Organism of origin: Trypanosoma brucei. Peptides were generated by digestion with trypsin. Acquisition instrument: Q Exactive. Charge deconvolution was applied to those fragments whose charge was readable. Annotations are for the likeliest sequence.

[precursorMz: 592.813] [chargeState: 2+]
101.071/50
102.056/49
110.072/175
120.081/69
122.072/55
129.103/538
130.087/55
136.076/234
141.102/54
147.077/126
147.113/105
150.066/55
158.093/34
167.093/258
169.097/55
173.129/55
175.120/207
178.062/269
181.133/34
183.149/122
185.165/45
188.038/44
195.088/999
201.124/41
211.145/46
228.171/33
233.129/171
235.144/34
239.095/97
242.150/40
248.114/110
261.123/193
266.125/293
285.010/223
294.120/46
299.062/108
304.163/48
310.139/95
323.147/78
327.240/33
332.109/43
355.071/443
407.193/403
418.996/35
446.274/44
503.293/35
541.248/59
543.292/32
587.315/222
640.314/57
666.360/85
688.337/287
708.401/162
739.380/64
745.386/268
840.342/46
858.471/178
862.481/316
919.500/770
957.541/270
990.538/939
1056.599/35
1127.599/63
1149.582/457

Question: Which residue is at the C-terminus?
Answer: R, that is, arginine.

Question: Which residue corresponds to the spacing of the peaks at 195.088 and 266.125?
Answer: Taking the difference yields 71.037, in agreement with alanine (A), residue mass 71.037.

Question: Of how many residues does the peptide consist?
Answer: The peptide has 11 residues.

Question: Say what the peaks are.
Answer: 101.071 imm Q | 110.072 imm H | 136.076 imm Y | 158.093 y1-NH3 | 167.093 a2 | 173.129 int. SI-CO | 175.120 y1 | 195.088 b2 | 201.124 int. SI | 242.150 int. IQ | 248.114 b3-H2O | 266.125 b3 | 323.147 b4 | 503.293 y4 | 666.360 y5 | 862.481 y7 | 919.500 y8 | 990.538 y9 | 1127.599 y10

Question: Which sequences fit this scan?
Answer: GHAGPVYSIQR (99%)

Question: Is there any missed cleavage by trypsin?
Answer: No missed sites.

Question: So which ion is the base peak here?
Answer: Ion: b2. m/z: 195.088. Corresponds to the first 2 residues (GH), charge 1+.

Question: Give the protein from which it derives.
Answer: Uncharacterized protein (Tb11.18.0003, Q386T2), residues 568 to 578.

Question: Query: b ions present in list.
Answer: b2, b3 and b4.